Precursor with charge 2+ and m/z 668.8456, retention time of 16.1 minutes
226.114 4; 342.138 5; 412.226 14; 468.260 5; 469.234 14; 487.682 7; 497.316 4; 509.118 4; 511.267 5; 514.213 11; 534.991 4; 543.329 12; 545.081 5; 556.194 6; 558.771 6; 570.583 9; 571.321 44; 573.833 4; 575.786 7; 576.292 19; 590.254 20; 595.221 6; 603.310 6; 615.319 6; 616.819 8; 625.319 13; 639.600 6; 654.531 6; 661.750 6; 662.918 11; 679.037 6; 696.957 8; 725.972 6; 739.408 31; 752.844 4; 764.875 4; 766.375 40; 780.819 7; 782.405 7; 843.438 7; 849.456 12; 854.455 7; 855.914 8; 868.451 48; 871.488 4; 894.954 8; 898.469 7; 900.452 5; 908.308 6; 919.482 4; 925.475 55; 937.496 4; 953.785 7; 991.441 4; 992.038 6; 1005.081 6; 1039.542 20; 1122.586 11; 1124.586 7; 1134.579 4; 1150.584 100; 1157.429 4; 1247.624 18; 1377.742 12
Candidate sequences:
* DVSRLPAEGPQPA | 99%
Mods: none | Chemical formula: C57H93N17O20 | Share of listed intensity explained: 51% | Backbone bonds with an ion: 7 of 12 | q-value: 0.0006 | Protein: Flavin reductase (NADPH) (BLVRB, A0A4X1SPS1) | Residues: 36-48 | Taxon: Sus scrofa | Observed mass: 1335.677 Da | Specificity: one end was not made by the enzyme
Fragment annotation: 412.226 = y4, 469.234 = y5, 766.375 = y8, 1122.586 = y11, 571.321 = b5, 739.408 = b7, 868.451 = b8, 925.475 = b9, 1150.584 = b11, 575.786 = b11++, 1247.624 = b12, 615.319 = b12-H2O++

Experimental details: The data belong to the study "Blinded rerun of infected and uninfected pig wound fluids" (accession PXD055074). The sample was taken from Sus scrofa domesticus. Sample conditions: material: wound fluid from dressing; time: 24 hours post infection (day 1); extract: endogenous peptides (30 kDa filtrate). The protein sample was treated with trypsin for digestion. Instrument: timsTOF HT.